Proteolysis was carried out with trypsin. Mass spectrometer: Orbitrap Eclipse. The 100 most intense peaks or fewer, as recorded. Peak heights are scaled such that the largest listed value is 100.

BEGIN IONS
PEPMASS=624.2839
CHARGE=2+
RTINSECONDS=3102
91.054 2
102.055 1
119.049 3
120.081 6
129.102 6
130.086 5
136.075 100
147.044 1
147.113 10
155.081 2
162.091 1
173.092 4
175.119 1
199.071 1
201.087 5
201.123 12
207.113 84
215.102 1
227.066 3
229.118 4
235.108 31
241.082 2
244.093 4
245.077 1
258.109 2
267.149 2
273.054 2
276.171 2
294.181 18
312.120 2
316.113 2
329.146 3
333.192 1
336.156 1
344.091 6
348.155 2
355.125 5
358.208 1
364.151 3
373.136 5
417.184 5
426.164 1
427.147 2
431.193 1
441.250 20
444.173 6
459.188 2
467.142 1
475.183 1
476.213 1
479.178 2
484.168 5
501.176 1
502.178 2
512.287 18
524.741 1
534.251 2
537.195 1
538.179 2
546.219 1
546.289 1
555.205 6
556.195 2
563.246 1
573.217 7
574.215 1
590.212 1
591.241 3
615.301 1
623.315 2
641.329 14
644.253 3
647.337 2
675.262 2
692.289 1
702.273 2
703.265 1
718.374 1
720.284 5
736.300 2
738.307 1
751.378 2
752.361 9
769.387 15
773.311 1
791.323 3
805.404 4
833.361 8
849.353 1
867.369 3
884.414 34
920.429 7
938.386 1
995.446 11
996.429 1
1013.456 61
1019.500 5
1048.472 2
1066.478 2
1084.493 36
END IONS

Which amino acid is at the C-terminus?
It is lysine (K).

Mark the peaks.
immonium Y (136.075) | a2 (207.113) | y8 (1013.456) | y9 (1084.493) | y7 (884.414) | b2 (235.108) | y3 (441.250) | y2 (294.181) | y4 (512.287) | y6 (769.387) | y5 (641.329) | y8-18 (995.446) | y1 (147.113) | y6-17 (752.361) | int. AEDQ (444.173) | immonium F (120.081) | y1-18 (129.102) | y1-17 (130.086) | int. AE (201.087) | int. EDQ (373.136) | int. EDQ-18 (355.125) | int. AE-28 (173.092) | int. DQ (244.093) | b3 (364.151) | int. QEA (329.146) | int. ED-18 (227.066) | b4 (479.178) | y6-18 (751.378) | int. AED (316.113) | y2-18 (276.171) | int. QE (258.109) | int. EDQE (502.178) | int. EAF (348.155) | y9-18 (1066.478) | immonium E (102.055) | int. QEAF (476.213) | y8-17 (996.429) | int. ED (245.077) | a3 (336.156) | b5-17 (590.212)

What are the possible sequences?
YAEDQEAFFK
Probability correct: 0.99
Alternatives: none